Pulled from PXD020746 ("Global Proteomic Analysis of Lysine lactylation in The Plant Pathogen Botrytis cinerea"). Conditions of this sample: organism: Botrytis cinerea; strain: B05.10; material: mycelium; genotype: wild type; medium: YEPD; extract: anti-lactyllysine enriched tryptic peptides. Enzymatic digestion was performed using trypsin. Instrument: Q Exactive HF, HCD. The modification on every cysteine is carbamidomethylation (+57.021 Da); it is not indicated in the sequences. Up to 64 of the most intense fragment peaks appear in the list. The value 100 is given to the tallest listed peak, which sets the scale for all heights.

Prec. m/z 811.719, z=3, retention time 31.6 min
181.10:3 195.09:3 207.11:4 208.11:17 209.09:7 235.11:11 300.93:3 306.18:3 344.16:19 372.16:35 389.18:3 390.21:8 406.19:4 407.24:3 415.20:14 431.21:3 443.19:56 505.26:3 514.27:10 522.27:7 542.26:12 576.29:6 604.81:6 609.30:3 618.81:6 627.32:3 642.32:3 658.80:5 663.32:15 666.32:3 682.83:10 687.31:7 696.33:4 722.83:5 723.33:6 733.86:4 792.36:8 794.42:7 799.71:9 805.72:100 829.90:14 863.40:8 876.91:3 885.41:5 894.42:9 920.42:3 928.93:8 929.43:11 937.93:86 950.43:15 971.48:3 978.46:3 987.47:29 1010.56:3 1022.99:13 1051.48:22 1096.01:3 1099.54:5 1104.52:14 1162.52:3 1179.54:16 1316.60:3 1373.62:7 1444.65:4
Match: QPYAVSEK(hib)AGHQTSAESWGTGR
Confidence in the match: very likely
PTMs: hydroxyisobutyrylation on K8 | Share of listed intensity explained: 85% | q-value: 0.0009 | Observed mass: 2432.135 Da
Assigned peaks:
181.10 3 ?
195.09 3 GH internal
207.11 4 YA-CO internal
208.11 17 b2-H2O
209.09 7 b2-NH3
235.11 11 YA internal
300.93 3 ?
306.18 3 ?
344.16 19 ?
372.16 35 b3-NH3
389.18 3 b3
390.21 8 y4
406.19 4 ?
407.24 3 ?
415.20 14 ?
431.21 3 SEK(hib) internal
443.19 56 b4-NH3
505.26 3 ?
514.27 10 ?
522.27 7 ?
542.26 12 b5-NH3
576.29 6 y5
604.81 6 ?
609.30 3 ?
618.81 6 b11-H2O(2+)
627.32 3 ?
642.32 3 ?
658.80 5 y12(2+)
663.32 15 y6
666.32 3 ?
682.83 10 b12-H2O(2+)
687.31 7 y13(2+)
696.33 4 ?
722.83 5 y14(2+)
723.33 6 y14(2+) iso1
733.86 4 ?
792.36 8 y7
794.42 7 ?
799.71 9 ?
805.72 100 precursor-H2O(3+)
829.90 14 y15(2+)
863.40 8 y8
876.91 3 b16-H2O(2+)
885.41 5 y16-H2O(2+)
894.42 9 y16(2+)
920.42 3 b17-H2O(2+)
928.93 8 y17-H2O(2+)
929.43 11 b17(2+)
937.93 86 y17(2+)
950.43 15 y9
971.48 3 b8-H2O
978.46 3 y18-H2O(2+)
987.47 29 y18(2+)
1010.56 3 ?
1022.99 13 y19(2+)
1051.48 22 y10
1096.01 3 y20-NH3(2+)
1099.54 5 b10-H2O
1104.52 14 y20(2+)
1162.52 3 y11-NH3
1179.54 16 y11
1316.60 3 y12
1373.62 7 y13
1444.65 4 y14